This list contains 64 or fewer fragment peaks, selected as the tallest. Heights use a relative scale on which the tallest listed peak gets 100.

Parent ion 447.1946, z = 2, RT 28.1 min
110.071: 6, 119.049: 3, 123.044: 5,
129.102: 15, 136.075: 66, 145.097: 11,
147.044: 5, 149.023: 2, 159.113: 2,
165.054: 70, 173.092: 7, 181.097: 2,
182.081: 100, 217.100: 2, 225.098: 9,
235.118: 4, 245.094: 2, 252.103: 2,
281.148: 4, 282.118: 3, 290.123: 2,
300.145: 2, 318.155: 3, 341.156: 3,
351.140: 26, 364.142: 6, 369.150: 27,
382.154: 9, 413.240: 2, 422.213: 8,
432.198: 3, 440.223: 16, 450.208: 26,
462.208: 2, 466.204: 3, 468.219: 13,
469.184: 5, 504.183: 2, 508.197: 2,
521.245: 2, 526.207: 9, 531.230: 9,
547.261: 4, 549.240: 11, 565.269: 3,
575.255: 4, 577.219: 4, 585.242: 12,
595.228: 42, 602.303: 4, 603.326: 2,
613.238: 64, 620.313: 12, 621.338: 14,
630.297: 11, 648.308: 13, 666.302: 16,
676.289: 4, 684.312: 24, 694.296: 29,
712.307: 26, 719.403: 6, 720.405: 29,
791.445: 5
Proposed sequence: M(+15.99)PHSGSVY [firm]
Mods: oxidation on M1; Precursor error: -0.3 ppm; Matched intensity: 58%; Protein match: Nuclear receptor subfamily 4 group A member 2 (NR4A2, P43354); Protein positions: 114-121
Fragment annotation: y1 = 182.081; immonium Y = 136.075; b6 = 613.238; b6-18 = 595.228; b7-18 = 694.296; int HSGS = 369.150; b7 = 712.307; a7 = 684.312; b7-64 = 648.308; a6 = 585.242; b6-64 = 549.240; b5 = 526.207; b3 = 382.154; int HS = 225.098; immonium H = 110.071; b3-18 = 364.142; b4 = 469.184; int PH = 235.118; y2 = 281.148; int HSG = 282.118; int PHSGSV = 565.269; b3-64 = 318.155; int PHSGS = 466.204; b2 = 245.094; b5-64 = 462.208; b5-18 = 508.197; b2-64 = 181.097; a2 = 217.100

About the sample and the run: No protease step here; the peptides were measured undigested. Spectrometer: Orbitrap Fusion Lumos.